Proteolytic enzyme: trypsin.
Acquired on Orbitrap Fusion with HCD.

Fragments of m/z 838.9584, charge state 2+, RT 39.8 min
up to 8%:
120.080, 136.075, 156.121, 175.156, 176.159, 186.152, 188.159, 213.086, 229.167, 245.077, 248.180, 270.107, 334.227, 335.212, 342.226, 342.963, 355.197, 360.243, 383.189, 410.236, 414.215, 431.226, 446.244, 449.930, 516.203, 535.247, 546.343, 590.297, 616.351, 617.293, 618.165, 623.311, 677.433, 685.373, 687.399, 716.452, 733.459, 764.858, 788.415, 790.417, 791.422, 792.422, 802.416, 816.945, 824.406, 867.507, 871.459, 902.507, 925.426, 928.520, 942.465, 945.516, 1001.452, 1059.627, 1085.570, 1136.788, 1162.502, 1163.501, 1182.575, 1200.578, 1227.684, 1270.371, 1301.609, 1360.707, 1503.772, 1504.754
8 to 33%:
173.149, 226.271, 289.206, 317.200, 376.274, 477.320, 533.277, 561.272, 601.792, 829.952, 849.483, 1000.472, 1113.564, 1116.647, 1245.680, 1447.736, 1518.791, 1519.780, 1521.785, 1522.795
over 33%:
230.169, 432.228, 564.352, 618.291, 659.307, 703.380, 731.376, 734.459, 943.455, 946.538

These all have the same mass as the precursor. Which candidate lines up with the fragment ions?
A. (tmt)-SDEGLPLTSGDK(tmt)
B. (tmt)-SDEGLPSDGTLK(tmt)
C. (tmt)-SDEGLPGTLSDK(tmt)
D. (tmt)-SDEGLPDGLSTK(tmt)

Answer: D

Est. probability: 0.99
Peak assignments: 213.086 int PD, 230.169 tag ion, 245.077 int DE, 270.107 int PDG, 289.206 a1, 317.200 b1, 376.274 y1, 383.189 int GLPD, 414.215 b2-H2O, 432.228 b2, 477.320 y2, 533.277 a3, 546.343 y3-H2O, 561.272 b3, 564.352 y3, 590.297 a4, 618.291 b4, 677.433 y4, 703.380 a5, 716.452 y5-H2O, 731.376 b5, 734.459 y5, 829.952 precursor-H2O++, 849.483 y6, 928.520 y7-H2O, 943.455 b7, 946.538 y7, 1000.472 b8, 1059.627 y8, 1085.570 a9, 1113.564 b9, 1116.647 y9, 1182.575 b10-H2O, 1200.578 b10, 1227.684 y10-H2O, 1245.680 y10, 1360.707 y11